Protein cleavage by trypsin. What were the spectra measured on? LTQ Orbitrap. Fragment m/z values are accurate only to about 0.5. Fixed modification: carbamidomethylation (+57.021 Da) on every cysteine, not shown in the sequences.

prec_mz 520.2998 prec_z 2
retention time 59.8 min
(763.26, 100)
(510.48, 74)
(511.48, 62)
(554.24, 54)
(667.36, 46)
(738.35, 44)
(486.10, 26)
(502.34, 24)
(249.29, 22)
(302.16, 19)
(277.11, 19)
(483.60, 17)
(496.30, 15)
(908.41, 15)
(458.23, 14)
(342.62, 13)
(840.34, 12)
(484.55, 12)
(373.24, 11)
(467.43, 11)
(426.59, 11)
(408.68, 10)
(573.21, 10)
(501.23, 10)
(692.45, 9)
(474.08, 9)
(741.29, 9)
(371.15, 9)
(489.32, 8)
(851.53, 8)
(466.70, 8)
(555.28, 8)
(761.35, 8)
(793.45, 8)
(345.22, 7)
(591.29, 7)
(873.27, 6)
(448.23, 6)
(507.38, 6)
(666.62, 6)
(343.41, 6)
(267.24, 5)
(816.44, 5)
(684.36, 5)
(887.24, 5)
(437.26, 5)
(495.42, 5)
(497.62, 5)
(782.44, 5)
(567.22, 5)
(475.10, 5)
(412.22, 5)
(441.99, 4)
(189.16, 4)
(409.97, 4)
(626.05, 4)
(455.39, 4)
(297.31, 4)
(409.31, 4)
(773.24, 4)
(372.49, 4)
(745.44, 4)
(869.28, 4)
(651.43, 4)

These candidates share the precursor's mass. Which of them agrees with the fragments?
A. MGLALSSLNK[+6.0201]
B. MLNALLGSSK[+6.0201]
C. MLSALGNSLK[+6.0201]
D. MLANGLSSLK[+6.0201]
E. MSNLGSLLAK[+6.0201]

Answer: A

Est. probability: 99%
Assignments:
189.16 → b2+
267.24 → y2+
302.16 → b3+
345.22 → a4+
373.24 → b4+
458.23 → a5+
467.43 → y4+
486.10 → b5+
554.24 → y5+
573.21 → b6+
667.36 → y6+
738.35 → y7+
773.24 → b8+
851.53 → y8+
869.28 → b9-H2O+
908.41 → y9+